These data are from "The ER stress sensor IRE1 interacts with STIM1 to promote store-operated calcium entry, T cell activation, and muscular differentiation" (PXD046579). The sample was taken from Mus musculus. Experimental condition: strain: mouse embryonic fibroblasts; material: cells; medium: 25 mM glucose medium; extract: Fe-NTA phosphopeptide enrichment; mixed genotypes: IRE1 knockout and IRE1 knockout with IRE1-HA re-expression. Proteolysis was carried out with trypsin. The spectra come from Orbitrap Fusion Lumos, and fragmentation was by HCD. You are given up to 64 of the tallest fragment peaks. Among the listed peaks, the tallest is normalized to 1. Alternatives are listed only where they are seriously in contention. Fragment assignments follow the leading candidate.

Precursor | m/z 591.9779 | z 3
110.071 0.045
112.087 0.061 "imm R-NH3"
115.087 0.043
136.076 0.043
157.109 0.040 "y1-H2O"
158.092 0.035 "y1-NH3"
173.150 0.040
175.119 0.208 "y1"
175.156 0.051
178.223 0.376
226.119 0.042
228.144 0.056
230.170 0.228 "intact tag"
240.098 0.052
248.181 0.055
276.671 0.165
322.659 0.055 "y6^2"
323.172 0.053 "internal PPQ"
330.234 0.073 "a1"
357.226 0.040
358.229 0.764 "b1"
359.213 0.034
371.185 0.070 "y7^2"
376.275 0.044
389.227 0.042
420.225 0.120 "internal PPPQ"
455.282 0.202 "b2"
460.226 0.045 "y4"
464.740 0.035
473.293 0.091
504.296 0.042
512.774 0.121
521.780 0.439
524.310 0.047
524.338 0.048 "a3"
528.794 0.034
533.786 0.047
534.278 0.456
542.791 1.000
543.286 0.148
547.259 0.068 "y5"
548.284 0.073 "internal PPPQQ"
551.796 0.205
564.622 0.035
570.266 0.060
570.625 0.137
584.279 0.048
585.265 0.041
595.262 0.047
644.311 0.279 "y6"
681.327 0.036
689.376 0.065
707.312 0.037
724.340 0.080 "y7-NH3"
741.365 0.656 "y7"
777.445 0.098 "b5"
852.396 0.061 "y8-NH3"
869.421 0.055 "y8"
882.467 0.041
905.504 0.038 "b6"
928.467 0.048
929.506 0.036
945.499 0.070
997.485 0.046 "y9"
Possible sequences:
- [TMT6plex]-QPPPQQQPPSGNNR | 99%
PTMs: a TMT 6/10/11-plex tag on the N-terminus; Formula: C72[13C]4H121N24[15N]O24; Intensity explained: 43%; Bonds covered: 9 of 13; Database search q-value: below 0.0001; Protein: Nucleoporin NUP42 (Nup42, Q8CIC2); Protein positions: 33-46; Organism: Mus musculus; Observed mass: 1772.912 Da